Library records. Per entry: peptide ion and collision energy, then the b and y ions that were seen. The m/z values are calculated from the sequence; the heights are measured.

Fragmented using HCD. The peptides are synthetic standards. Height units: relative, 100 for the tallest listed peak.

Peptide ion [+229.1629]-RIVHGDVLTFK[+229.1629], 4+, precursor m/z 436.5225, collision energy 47
193.639/4 b1 2+
245.832/4 b4 3+
250.181/1 b2 2+
299.716/2 b3 2+
303.182/3 b6 3+
368.245/10 b4 2+
369.242/5 y4 2+
376.276/38 y1
386.271/6 b1
396.756/10 b5 2+
418.776/7 y5 2+
454.269/100 b6 2+
499.355/2 b2
503.803/2 b7 2+
523.344/17 y2
598.424/3 b3
624.392/6 y3
907.531/4 b6

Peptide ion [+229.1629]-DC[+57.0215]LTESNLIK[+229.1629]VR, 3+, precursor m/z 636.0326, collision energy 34
175.119/100 y1
274.187/11 y2
345.197/49 b1
372.768/10 y4 2+
429.310/10 y5 2+
486.332/7 y6 2+
505.228/54 b2
529.848/58 y7 2+
594.369/6 y8 2+
618.312/47 b3
631.445/28 y3
644.893/19 y9 2+
719.360/39 b4
744.529/32 y4
781.450/45 y11 2+
816.955/28 b10 2+
848.402/47 b5
857.613/13 y5
935.434/26 b6
971.656/11 y6
1049.477/63 b7
1058.688/27 y7
1162.561/26 b8
1187.731/14 y8
1275.645/12 b9
1288.779/29 y9

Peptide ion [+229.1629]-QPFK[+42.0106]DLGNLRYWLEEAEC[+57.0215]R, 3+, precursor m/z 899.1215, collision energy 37
120.081/4 F immonium
175.119/29 y1
335.150/61 y2
358.229/100 b1
444.245/3 b5 2+
455.282/3 b2
535.229/28 y4
602.350/11 b3
642.861/4 b9 2+
664.272/18 y5
720.912/8 b10 2+
762.867/3 y11 2+
772.456/7 b4
793.315/12 y6
887.482/46 b5
895.483/4 b12 2+
904.941/98 y14 2+
906.399/15 y7
952.025/7 b13 2+
962.455/8 y15 2+
1000.567/7 b6
1016.546/11 b14 2+
1047.507/6 y16 2+
1081.068/10 b15 2+
1092.478/12 y8
1116.586/5 b16 2+
1169.568/59 y18 2+
1181.107/9 b17 2+
1255.541/16 y9

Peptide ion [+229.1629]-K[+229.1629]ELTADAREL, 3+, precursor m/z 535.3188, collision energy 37
132.102/4 y1
261.145/1 y2
294.218/5 b1 2+
358.739/21 b2 2+
415.281/11 b3 2+
417.246/1 y3
465.805/10 b4 2+
488.283/72 y4
501.323/8 b5 2+
558.837/100 b6 2+
594.355/10 b7 2+
674.347/4 y6
775.394/6 y7
888.479/5 y8
1017.521/2 y9

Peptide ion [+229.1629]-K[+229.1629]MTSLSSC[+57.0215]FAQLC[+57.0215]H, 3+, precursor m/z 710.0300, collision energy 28
156.077/100 y1
294.218/2 b1 2+
316.107/45 y2
359.738/3 b2 2+
410.262/5 b3 2+
429.191/15 y3
453.778/4 b4 2+
510.320/8 b5 2+
553.836/10 b6 2+
557.250/4 y4
587.428/2 b1
597.352/5 b7 2+
628.287/3 y5
677.367/37 b8 2+
750.901/38 b9 2+
775.356/2 y6
786.420/53 b10 2+
850.449/75 b11 2+
906.991/27 b12 2+
987.007/19 b13 2+
1019.632/2 b5
1022.418/1 y8
1106.664/1 b6
1109.450/3 y9
1571.833/2 b10

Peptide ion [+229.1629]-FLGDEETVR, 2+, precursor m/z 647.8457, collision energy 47
175.119/100 y1
274.187/15 y2
375.235/23 y3
377.239/46 b1
490.323/22 b2
504.278/14 y4
547.344/11 b3
633.320/26 y5
662.371/74 b4
791.414/23 b5
805.369/7 y7
920.456/12 b6

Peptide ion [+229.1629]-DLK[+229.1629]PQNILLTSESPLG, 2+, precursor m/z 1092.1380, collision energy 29
286.176/48 y3
345.197/8 b1
373.208/19 y4
690.330/6 y7
690.934/47 b8 2+
747.476/52 b9 2+
798.000/40 b10 2+
803.415/3 y8
815.539/23 b3
841.516/13 b11 2+
906.038/55 b12 2+
949.554/100 b13 2+
998.080/5 b14 2+
1040.651/6 b5
1054.622/21 b15 2+
1154.693/3 b6
1267.777/10 b7
1368.737/2 y13
1380.861/10 b8
1493.946/10 b9
1594.993/5 b10
1682.025/2 b11
1811.068/3 b12
1898.100/5 b13

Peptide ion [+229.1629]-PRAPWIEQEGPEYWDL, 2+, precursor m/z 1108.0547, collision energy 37
247.129/3 y2
433.208/4 y3
483.324/20 b2
554.361/16 b3
596.271/2 y4
604.343/29 b8 2+
668.864/50 b9 2+
697.375/63 b10 2+
745.901/16 b11 2+
810.423/100 b12 2+
822.367/4 y6
837.493/17 b5
891.954/20 b13 2+
950.577/24 b6
984.994/3 b14 2+
1042.507/10 b15 2+
1079.620/45 b7
1207.678/18 b8
1336.721/29 b9
1393.743/25 b10
1619.838/12 b12
1782.901/2 b13

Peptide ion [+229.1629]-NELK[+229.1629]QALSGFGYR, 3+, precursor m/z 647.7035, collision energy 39
175.119/100 y1
338.182/7 y2
344.213/40 b1
395.204/11 y3
472.302/44 b4 2+
473.256/58 b2
536.332/71 b5 2+
542.272/4 y4
571.850/78 b6 2+
586.340/24 b3
599.294/18 y5
628.392/47 b7 2+
671.908/29 b8 2+
678.385/18 y10 2+
686.326/36 y6
700.419/51 b9 2+
734.927/27 y11 2+
773.953/18 b10 2+
802.464/38 b11 2+
870.447/24 y8
883.996/31 b12 2+
998.505/18 y9